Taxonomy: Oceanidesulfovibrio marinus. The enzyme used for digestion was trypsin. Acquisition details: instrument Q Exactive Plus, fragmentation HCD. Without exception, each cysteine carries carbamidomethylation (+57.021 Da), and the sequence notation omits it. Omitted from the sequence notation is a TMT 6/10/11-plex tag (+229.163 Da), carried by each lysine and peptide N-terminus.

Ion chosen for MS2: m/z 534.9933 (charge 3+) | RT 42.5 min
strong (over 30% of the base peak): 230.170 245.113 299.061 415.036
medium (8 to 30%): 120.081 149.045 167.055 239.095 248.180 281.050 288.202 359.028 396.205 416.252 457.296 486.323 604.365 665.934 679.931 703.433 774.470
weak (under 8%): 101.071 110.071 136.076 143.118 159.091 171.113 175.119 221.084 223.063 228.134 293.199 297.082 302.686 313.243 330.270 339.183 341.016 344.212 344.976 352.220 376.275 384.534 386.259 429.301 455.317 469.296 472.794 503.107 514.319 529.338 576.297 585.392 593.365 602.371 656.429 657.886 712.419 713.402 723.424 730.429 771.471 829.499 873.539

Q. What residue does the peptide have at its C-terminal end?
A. E, glutamate.

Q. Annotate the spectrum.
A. 245.11 [y2 +PE], 602.37 [y3 +K], 730.43 [y4 +Q], 829.50 [y5 +V], 344.21 [b1 +N], 457.30 [b2 +I], 604.37 [b3 +F], 703.43 [b4 +V], 774.47 [b5 +A], 873.54 [b6 +V], 679.93 [b8++ +QK], 712.42 [y4-H2O], 713.40 [y4-NH3], 429.30 [a2], 585.39 [VQK internal], 656.43 [AVQK internal], 101.07 [imm(Q)], 120.08 [imm(F)], 230.17 [cleaved tag]

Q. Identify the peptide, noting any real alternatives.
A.
* NIFVAVQKPE | 0.99

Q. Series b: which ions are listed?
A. b1, b2, b3, b4, b5, b6 and b8.